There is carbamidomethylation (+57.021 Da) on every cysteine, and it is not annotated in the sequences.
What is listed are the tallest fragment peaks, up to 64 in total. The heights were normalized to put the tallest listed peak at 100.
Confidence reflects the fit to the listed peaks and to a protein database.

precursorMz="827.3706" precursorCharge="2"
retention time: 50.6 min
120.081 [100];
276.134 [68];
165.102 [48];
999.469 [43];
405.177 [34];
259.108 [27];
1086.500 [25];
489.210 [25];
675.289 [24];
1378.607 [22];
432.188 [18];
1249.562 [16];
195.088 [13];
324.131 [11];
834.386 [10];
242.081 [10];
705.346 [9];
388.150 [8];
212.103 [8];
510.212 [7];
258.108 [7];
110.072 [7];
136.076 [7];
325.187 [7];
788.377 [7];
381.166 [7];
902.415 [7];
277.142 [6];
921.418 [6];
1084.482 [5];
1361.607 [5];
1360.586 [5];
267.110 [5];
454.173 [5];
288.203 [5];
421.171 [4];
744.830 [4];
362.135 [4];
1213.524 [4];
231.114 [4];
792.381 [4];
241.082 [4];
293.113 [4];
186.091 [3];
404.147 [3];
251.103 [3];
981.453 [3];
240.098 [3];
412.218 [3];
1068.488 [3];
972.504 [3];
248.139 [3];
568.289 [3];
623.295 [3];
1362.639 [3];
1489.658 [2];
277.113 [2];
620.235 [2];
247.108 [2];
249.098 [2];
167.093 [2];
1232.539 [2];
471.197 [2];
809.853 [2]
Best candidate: FQEYSPNLWGHEF (99%)
PTMs: none | Chemical formula: C79H100N18O22 | Precursor mass error: +0.4 ppm | Intensity explained: 80% | Bonds covered: 10 of 12 | Protein's organism: Homo sapiens | Precursor neutral mass: 1652.727 Da
Peak identities: 110.072 [imm(H)], 120.081 [imm(F)], 136.076 [imm(Y)], 167.093 [int GH-CO], 195.088 [int GH], 212.103 [int PN], 240.098 [int QE-H2O], 248.139 [a2], 249.098 [int HE-H2O], 251.103 [int YS], 258.108 [int QE], 259.108 [b2-NH3], 267.110 [int HE], 276.134 [b2], 293.113 [int EY], 324.131 [int GHE], 325.187 [int PNL], 381.166 [int WGH], 388.150 [b3-NH3], 405.177 [b3], 412.218 [int SPNL], 421.171 [int QEY], 432.188 [y3], 471.197 [y4-H2O], 489.210 [y4], 510.212 [int WGHE], 568.289 [int PNLWG], 675.289 [y5], 705.346 [int PNLWGH], 744.830 [b12++], 788.377 [y6], 902.415 [y7], 981.453 [y8-H2O], 999.469 [y8], 1068.488 [y9-H2O], 1086.500 [y9], 1232.539 [y10-NH3], 1249.562 [y10], 1360.586 [y11-H2O], 1378.607 [y11]

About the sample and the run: The biological material was derived from Homo sapiens. Spectra were acquired by HCD fragmentation.